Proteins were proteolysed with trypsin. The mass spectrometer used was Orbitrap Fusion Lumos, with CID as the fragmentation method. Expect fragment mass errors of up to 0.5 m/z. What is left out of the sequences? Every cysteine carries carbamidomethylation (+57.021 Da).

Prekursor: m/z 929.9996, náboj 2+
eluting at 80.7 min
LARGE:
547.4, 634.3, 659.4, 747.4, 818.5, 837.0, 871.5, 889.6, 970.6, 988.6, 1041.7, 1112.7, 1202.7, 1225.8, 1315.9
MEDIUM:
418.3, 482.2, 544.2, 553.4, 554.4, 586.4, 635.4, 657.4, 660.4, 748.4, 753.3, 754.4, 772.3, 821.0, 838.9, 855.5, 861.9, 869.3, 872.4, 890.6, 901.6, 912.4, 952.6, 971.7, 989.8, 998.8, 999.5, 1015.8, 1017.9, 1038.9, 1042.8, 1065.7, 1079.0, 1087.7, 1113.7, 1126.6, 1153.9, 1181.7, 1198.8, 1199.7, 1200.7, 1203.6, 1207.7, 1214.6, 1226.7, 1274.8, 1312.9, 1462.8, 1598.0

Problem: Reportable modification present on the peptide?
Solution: No, nothing to report.

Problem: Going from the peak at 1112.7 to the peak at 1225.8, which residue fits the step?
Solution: The peaks are 113.1 apart, matching leucine or isoleucine (L/I) with residue mass 113.1.

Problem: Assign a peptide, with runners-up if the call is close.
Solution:
- GEPLFLDVVAALSEGVSR (confidence 0.99)

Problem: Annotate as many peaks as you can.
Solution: 418.3 [y4], 547.4 [y5], 634.3 [y6], 747.4 [y7], 818.5 [y8], 889.6 [y9], 988.6 [y10], 1087.7 [y11], 1202.7 [y12], 1315.9 [y13], 1462.8 [y14], 837.0 [y16^2], 901.6 [y17^2], 657.4 [b6], 772.3 [b7], 871.5 [b8], 970.6 [b9], 1041.7 [b10], 1112.7 [b11], 1225.8 [b12], 1312.9 [b13], 1598.0 [b16], 952.6 [b9-18], 1207.7 [b12-18], 544.2 [b5 or y11^2], 635.4 [y6 13C], 748.4 [y7 13C], 872.4 [b8 13C], 890.6 [y9 13C], 971.7 [b9 13C], 1042.8 [b10 13C], 1113.7 [b11 13C], 1203.6 [y12 13C], 1226.7 [b12 13C]

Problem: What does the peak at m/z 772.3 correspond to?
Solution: The peak at m/z 772.3 is b7: the first 7 residues (GEPLFLD), charge 1+.

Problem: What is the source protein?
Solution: Pyruvate-flavodoxin oxidoreductase (L860_08700, A0A9X5R0A4), residues 337 to 354 (shared; other genes: 1).

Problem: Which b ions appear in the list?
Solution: b6, b7, b8, b9, b10, b11, b12, b13 and b16.